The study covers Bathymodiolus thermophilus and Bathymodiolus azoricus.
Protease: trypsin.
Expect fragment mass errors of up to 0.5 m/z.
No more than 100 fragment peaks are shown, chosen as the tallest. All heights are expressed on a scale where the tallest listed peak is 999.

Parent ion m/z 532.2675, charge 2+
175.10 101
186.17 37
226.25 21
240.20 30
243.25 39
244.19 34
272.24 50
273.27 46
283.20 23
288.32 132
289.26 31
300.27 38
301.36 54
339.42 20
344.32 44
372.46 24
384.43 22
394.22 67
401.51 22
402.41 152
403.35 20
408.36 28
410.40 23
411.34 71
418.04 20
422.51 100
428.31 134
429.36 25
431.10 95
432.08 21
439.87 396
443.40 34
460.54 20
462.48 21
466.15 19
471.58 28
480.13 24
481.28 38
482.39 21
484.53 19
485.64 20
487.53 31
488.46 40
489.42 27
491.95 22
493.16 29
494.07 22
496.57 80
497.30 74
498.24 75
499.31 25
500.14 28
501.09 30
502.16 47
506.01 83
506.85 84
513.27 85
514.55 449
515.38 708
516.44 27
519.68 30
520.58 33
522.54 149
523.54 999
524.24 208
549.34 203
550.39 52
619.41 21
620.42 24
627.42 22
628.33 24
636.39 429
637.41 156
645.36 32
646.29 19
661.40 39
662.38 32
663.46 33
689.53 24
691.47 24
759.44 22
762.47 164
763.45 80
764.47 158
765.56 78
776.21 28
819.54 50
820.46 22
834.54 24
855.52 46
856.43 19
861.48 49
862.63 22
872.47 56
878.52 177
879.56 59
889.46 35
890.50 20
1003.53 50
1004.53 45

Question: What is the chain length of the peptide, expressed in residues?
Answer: A total of 9 residues.

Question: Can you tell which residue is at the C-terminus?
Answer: Arginine (R).

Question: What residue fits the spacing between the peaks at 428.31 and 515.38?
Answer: A residue mass of 87.03, that of serine (S), matches the observed gap of 87.07.

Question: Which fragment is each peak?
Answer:
mz,ion
175.10,y1
186.17,b2
272.24,a3
283.20,b3-NH3
288.32,y2
300.27,b3
402.41,y3
403.35,y3 M+1
428.31,b4
429.36,b4 M+1
439.87,y7 2+
497.30,b5-H2O
498.24,b5-NH3
499.31,b5-NH3 M+1
515.38,b5
516.44,b5 M+1
523.54,precursor-H2O 2+
524.24,precursor-NH3 2+
549.34,y4
550.39,y4 M+1
619.41,y5-NH3
636.39,y5
637.41,y5 M+1
645.36,b6-NH3
759.44,b7-NH3
764.47,y6
765.56,y6 M+1
872.47,b8-NH3
878.52,y7
879.56,y7 M+1
889.46,b8
890.50,b8 M+1

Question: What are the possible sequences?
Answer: ANNQSFNIR
Chance of being right: 99%